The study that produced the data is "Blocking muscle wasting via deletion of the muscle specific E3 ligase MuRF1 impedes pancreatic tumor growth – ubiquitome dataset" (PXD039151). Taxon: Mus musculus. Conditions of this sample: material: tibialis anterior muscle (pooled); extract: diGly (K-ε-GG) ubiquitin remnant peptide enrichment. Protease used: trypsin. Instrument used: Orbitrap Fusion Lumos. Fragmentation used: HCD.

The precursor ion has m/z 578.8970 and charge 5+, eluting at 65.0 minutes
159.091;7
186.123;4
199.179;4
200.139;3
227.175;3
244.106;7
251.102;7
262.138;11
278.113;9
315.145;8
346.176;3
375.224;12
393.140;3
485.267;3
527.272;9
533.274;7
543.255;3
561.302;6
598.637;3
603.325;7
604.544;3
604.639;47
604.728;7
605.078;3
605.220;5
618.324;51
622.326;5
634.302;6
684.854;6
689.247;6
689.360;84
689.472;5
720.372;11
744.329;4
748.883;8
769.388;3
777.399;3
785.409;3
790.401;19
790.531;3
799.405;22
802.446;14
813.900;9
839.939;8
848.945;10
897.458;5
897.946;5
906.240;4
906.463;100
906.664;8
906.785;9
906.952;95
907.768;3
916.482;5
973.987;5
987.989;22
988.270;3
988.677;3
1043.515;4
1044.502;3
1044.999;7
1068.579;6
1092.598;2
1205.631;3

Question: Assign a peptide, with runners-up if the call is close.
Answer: GKVEAHFSLVHYAGTVDYNIAGWLDK
ID confidence: 99%
Also possible: -

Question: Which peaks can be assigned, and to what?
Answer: 906.463 (b17++) | 689.360 (y6) | 618.324 (y5) | 604.639 (b17+++) | 799.405 (b15++) | 987.989 (b18++) | 790.401 (b15-H2O++) | 802.446 (y7) | 375.224 (y3) | 262.138 (y2) | 720.372 (b13++) | 848.945 (b16++) | 278.113 (internal YN) | 839.939 (b16-H2O++) | 315.145 (internal AGW) | 748.883 (b14++) | 533.274 (b15+++) | 244.106 (internal GW) | 1044.999 (b19++) | 159.091 (imm. W) | 603.325 (b11++) | 561.302 (y4) | 684.854 (b12++) | 1068.579 (b10) | 897.458 (b17-H2O++) | 897.946 (b17-NH3++) | 622.326 (b6) | 916.482 (y8) | 186.123 (b2) | 777.399 (b22+++) | 769.388 (b7) | 393.140 (internal DYN) | 785.409 (y7-NH3) | 485.267 (b5) | 1205.631 (b11)